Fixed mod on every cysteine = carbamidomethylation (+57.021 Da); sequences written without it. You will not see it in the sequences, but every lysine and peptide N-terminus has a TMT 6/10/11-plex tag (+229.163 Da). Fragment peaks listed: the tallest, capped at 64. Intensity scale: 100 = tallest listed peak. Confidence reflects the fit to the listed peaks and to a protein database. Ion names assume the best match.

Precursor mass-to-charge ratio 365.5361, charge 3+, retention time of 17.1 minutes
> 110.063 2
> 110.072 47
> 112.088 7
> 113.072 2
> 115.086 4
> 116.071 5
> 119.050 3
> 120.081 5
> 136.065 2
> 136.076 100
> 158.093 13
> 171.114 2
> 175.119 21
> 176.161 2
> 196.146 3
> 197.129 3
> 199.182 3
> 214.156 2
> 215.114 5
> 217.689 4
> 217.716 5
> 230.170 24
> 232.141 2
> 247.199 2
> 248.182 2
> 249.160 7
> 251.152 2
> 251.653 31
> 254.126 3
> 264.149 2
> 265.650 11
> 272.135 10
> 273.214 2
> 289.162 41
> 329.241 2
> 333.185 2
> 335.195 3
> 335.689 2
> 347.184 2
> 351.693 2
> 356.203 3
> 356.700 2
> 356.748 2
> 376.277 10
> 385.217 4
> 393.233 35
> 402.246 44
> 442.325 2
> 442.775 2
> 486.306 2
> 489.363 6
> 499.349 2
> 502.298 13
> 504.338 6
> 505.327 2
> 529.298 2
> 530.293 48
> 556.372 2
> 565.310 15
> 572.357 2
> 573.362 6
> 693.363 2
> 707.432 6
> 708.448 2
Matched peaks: 175.12 y(1) +R; 232.14 y(2) +G; 289.16 y(3) +G; 402.25 y(4) +L; 565.31 y(5) +Y; 351.69 y(6)^2+ +H; 393.23 b(1) +Y; 530.29 b(2) +H; 265.65 b(2)^2+; 693.36 b(3) +Y; 347.18 b(3)^2+; 158.09 y(1)-NH3; 215.11 y(2)-NH3; 272.14 y(3)-NH3; 385.22 y(4)-NH3; 502.30 a(2); 171.11 internal-LG; 110.07 immonium H; 112.09 immonium R-NH3; 136.08 immonium Y; 230.17 tag ion
Proposed peptide: YHYLGGR - 0.99
Calculated mass: 1093.5872 Da
Mass error: -0.6 ppm
Matched intensity: 74%
Observed mass: 1093.586 Da

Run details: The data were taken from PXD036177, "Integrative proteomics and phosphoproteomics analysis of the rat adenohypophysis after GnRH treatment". Derived from Rattus norvegicus. Experimental condition: material: adenohypophysis; multiplexed conditions: negative control and GnRH (gonadorelin) treated. The digest was prepared with trypsin. MS2 spectra: HCD, acquired on Q Exactive HF.